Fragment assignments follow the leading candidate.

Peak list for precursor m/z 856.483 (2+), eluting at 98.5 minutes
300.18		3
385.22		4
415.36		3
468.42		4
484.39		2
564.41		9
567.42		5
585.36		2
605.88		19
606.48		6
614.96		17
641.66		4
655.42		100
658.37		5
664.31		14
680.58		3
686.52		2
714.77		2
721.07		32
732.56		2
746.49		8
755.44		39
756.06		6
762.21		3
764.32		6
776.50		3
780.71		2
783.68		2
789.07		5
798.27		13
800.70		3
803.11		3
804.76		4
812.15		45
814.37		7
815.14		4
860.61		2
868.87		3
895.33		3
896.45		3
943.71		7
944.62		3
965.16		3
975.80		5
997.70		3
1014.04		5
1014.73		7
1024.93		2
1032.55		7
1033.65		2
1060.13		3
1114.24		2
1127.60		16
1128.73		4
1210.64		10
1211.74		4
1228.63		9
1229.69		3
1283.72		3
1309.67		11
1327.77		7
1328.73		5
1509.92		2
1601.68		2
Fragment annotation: 385.22 is y4; 484.39 is y5 +V; 585.36 is y6 +T; 468.42 is b1 +(itraq8)-Y; 686.52 is b3 +FA; 814.37 is b4 +Q; 1127.60 is b7 +EAL; 1228.63 is b8 +T; 1327.77 is b9 +V; 1509.92 is b11 +LS(-h2o); 567.42 is y6-H2O; 1210.64 is b8-H2O; 1309.67 is b9-H2O; 658.37 is a3; 1128.73 is b7 iso1; 1229.69 is b8 iso1; 1328.73 is b9 iso1
Best candidate: (itraq8)-YFAQEALTVLS(-h2o)LA
Posterior probability: 0.90
Mods: an iTRAQ 8-plex tag on the N-terminus and dehydration on S11; Elemental formula: C74[13C]7H126N17[15N]O22; Monoisotopic mass: 1710.9499 Da; Share of listed intensity explained: 19%; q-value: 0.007; Protein: Protein phosphatase 2 scaffold subunit A alpha (Ppp2r1a, A0ABK0LN53); Residues: 581-593

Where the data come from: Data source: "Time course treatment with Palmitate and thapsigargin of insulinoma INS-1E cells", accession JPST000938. The sample was obtained from Rattus rattus. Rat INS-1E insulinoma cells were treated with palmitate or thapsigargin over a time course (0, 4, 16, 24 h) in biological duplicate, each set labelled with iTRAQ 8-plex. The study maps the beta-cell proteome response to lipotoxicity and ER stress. Sample conditions: material: INS-1E insulinoma cells; strain: INS-1E. Proteins were cut into peptides with trypsin. Instrument = LTQ Orbitrap Velos; fragmentation = CID. The fragment scans are low resolution (about ±0.5 m/z).